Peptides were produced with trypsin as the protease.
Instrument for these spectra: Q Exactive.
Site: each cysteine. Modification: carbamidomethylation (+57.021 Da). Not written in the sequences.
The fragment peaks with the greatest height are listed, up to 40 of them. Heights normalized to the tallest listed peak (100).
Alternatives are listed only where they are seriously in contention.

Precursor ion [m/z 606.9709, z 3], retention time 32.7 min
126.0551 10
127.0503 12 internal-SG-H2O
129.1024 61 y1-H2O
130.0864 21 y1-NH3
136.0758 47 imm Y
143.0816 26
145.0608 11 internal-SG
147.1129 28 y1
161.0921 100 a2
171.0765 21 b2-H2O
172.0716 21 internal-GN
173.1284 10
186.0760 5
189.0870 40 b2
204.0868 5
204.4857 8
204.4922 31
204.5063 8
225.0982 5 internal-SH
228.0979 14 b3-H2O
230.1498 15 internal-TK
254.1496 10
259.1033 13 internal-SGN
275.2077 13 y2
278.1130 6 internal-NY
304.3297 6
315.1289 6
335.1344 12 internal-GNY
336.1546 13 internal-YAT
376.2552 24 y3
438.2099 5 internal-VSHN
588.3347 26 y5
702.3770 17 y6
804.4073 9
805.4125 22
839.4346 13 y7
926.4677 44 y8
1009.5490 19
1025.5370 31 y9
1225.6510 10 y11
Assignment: TSGNYATVVSHNPDTKK
Confidence in the match: 99%
PTMs: none | Chemical formula: C77H123N23O28 | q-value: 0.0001 | Measured neutral mass: 1817.891 Da | Residues whose order the peaks leave open: T1-S2, G3-A6, T7-V8, P13-D14